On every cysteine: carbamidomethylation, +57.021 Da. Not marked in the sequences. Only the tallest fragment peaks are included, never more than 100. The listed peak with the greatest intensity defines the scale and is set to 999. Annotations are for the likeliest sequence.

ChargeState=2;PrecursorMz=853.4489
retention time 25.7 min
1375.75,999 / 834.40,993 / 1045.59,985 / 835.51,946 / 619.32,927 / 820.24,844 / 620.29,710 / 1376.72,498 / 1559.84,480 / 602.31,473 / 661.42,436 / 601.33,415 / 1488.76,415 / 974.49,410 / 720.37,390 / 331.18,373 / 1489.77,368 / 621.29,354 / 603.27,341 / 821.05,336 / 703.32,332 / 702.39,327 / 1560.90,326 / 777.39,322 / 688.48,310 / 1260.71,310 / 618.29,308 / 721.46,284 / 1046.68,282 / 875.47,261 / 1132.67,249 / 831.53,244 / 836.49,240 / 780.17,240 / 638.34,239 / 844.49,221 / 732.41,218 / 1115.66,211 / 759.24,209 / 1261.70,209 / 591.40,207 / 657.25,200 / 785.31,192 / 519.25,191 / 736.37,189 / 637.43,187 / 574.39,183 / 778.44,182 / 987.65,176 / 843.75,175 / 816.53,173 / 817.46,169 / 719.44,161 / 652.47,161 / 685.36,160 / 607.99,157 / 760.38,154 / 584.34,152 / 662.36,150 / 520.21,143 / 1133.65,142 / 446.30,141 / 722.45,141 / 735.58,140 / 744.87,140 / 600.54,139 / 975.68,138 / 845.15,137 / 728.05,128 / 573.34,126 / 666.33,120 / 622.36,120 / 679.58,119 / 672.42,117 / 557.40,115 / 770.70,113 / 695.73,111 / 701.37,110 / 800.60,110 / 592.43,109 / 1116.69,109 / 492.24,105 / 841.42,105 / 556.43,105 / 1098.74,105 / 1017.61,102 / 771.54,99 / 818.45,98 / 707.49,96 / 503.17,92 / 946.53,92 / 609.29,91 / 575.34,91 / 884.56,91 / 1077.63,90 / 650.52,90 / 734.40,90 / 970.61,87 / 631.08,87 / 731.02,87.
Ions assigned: 331.18 -> y3 +LAK | 446.30 -> y4 +D | 574.39 -> y5 +Q | 661.42 -> y6 +S | 732.41 -> y7 +A | 831.53 -> y8 +V | 987.65 -> y9 +R | 1115.66 -> y10 +Q | 607.99 -> y11^2 +V | 672.42 -> y12^2 +E | 780.17 -> y14^2 +SQ | 492.24 -> b4 | 591.40 -> b5 +V | 719.44 -> b6 +Q | 875.47 -> b7 +R | 974.49 -> b8 +V | 1045.59 -> b9 +A | 1132.67 -> b10 +S | 1260.71 -> b11 +Q | 1375.75 -> b12 +D | 688.48 -> b12^2 | 1488.76 -> b13 +L | 1559.84 -> b14 +A | 970.61 -> y9-17 | 573.34 -> b5-18 | 701.37 -> b6-18 | 702.39 -> b6-17 | 946.53 -> a8 | 1017.61 -> a9 | 844.49 -> prec-18^2 | 575.34 -> y5 isotope | 662.36 -> y6 isotope | 975.68 -> b8 isotope | 1046.68 -> b9 isotope | 1116.69 -> y10 isotope | 1133.65 -> b10 isotope | 1261.70 -> b11 isotope | 1376.72 -> b12 isotope | 1489.77 -> b13 isotope | 1560.90 -> b14 isotope
Call: FSQEVQRVASQDLAK - very strong, 99%
Modified residues: none; Formula: C73H120N22O25; Monoisotopic mass: 1704.8795 Da; Mass error: +2.2 ppm; Bond coverage: 13 of 14; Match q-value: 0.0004; From protein: Flotillin-like protein FloT (floT, O32076); Location: 162-176; Taxon: Bacillus subtilis; Residues the ladder does not order: S2-Q3

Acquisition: Sample organism: Bacillus subtilis subsp. subtilis str. 168. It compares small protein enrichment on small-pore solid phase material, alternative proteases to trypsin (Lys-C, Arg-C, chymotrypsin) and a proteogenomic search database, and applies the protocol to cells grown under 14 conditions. Sample conditions: strain: 168 trp+; material: cells (intracellular proteins); extract: Lys-C digest; method: LTQ Orbitrap Elite, CID. Proteins were proteolysed with trypsin. Precursor fragmentation: CID. The fragment scans are low resolution (about ±0.5 m/z).